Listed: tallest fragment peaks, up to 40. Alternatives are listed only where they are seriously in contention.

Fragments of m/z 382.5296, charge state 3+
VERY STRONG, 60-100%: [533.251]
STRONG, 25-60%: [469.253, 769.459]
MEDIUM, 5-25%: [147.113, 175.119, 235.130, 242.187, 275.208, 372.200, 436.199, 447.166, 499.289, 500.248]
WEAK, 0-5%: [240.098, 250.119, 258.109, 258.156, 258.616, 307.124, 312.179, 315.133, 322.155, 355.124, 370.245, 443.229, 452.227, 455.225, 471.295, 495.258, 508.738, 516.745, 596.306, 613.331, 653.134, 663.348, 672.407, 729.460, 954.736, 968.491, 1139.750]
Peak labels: 175.119: y(1), 322.155: y(2), 436.199: y(3), 533.251: y(4), 516.745: y(8)(2+), 242.187: b(2), 370.245: b(3), 499.289: b(4), 613.331: b(5), 258.156: y(2)-CH4SO, 372.200: y(3)-CH4SO, 469.253: y(4)-CH4SO, 258.616: y(4)-NH3(2+), 968.491: y(8)-CH4SO, 596.306: b(5)-NH3, 471.295: a(4), 240.098: QE-H2O internal, 258.109: QE internal, 500.248: KQEN internal
Leading candidate: LKQENPNM[+15.9949]R (near certain, 99%)
PTMs: oxidation on M8; Formula: C46H80N16O16S; Monoisotopic mass: 1144.5659 Da; Mass error: +0.9 ppm; Share of listed intensity explained: 71%; Organism: Mus musculus; Observed mass: 1144.567 Da; Order not fixed by the main ion series: none

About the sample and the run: Species: Mus musculus. Sample conditions: material: RNA pull-down eluate from differentiated neuronal cell lysate; extract: desthiobiotinylated RNA affinity purification. Proteolysis: trypsin. The mass spectrometer used for acquisition was Q Exactive HF. Fragment m/z values are singly charged equivalents where a charge could be assigned, and as recorded otherwise.